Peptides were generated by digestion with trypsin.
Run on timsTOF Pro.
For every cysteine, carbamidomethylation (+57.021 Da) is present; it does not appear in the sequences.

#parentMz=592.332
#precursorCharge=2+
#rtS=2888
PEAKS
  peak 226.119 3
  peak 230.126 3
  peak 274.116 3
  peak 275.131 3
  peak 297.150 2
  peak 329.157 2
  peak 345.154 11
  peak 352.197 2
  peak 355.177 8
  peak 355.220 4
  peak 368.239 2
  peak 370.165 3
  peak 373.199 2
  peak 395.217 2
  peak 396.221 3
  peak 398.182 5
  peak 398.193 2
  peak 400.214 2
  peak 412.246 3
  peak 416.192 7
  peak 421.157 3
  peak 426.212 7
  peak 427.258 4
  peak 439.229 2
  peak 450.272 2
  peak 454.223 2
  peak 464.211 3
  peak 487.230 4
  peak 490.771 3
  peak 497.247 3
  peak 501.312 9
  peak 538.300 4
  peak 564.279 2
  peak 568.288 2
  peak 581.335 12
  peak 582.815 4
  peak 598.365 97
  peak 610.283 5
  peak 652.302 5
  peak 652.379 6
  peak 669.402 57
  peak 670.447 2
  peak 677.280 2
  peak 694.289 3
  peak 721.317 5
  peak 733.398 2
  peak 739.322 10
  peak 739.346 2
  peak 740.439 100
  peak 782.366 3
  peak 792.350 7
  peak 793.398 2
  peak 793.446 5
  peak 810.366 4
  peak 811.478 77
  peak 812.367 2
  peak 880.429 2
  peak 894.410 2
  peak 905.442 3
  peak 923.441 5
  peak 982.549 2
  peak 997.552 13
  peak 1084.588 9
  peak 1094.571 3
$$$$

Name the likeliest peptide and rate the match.
VSWAAAPGAVVR
Estimated probability: 0.99
Close rivals: none close

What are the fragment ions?
501.312 y5, 598.365 y6, 669.402 y7, 740.439 y8, 811.478 y9, 997.552 y10, 1084.588 y11, 581.335 y6-NH3, 652.379 y7-NH3, 490.771 y10-NH3(2+), 355.177 b3-H2O, 426.212 b4-H2O, 497.247 b5-H2O, 568.288 b6-H2O, 793.398 b9-H2O, 226.119 APG internal, 274.116 SW internal, 329.157 WAA internal, 345.154 SWA internal, 416.192 SWAA internal